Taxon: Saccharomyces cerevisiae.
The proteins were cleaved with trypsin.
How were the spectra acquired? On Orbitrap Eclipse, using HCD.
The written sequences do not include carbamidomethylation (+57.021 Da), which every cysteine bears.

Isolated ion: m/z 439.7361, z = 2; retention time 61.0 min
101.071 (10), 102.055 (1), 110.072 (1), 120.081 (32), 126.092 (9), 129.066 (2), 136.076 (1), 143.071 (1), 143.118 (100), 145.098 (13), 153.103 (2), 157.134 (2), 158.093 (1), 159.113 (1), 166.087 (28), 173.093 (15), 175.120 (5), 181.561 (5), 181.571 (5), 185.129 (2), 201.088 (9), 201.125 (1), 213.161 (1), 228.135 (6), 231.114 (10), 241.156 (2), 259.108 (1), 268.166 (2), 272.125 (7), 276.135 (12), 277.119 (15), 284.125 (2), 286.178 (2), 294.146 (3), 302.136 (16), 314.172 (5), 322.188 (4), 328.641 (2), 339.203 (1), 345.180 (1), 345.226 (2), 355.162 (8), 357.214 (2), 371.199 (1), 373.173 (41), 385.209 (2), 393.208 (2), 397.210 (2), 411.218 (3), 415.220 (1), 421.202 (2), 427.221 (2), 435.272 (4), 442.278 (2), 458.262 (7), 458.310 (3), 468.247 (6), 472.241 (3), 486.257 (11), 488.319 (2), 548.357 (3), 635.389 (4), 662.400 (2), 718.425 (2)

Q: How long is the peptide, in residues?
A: It contains 8 residues.

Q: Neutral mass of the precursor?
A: Taking the proton mass 1.00728 off the m/z and then multiplying by 2 gives 877.458 Da.

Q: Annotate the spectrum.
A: 166.087 = y1, 294.146 = y2, 173.093 = b2, 302.136 = b3, 373.173 = b4, 486.257 = b5, 276.135 = y2-18, 277.119 = y2-17, 284.125 = b3-18, 355.162 = b4-18, 468.247 = b5-18, 145.098 = a2, 345.180 = a4, 458.262 = a5, 157.134 = internal AI-28, 185.129 = internal AI, 201.088 = internal AE, 213.161 = internal IV, 228.135 = internal VQ, 272.125 = internal AEA, 314.172 = internal EAI, 385.209 = internal AEAI, 101.071 = immonium Q, 102.055 = immonium E, 120.081 = immonium F

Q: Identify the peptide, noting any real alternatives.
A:
#1 TAEAIVQF (prob. 0.99)

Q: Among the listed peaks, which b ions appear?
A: b2, b3, b4 and b5.